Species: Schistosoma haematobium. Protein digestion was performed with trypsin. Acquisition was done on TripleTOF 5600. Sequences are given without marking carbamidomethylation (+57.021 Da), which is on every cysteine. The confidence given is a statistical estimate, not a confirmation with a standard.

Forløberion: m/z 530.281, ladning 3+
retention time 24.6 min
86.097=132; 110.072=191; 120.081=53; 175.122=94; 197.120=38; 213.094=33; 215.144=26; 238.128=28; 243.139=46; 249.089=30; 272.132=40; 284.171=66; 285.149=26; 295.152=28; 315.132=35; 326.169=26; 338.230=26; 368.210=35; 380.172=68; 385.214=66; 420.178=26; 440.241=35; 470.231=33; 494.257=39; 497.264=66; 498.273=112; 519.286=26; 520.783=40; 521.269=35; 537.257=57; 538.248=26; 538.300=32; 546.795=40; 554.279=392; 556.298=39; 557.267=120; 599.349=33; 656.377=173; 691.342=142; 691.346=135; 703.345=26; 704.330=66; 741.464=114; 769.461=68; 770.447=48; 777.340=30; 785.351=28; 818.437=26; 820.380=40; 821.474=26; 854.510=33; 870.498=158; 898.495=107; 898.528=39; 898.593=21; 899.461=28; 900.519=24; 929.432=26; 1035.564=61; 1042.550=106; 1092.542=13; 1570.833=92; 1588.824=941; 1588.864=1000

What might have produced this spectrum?
RDLLTGLEHGGGAHR
Certainty: very high, 99%

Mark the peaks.
y1 175.122
y4 440.241
y5 497.264
y6 554.279
y7 691.342
y8 820.380
b2 272.132
b3 385.214
b5 599.349
b6 656.377
b7 769.461
b8 898.495
b9 1035.564
b10++ 546.795
y2-NH3 295.152
y6-NH3 537.257
a7 741.464
imm(L/I) 86.097
imm(H) 110.072

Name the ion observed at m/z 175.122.
The peak at m/z 175.122 comes from y1, that is, the last residue (R), charge 1+.

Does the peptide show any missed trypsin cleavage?
1 in total, after R1.

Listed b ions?
b2, b3, b5, b6, b7, b8, b9 and b10.

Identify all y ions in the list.
y1, y4, y5, y6, y7 and y8.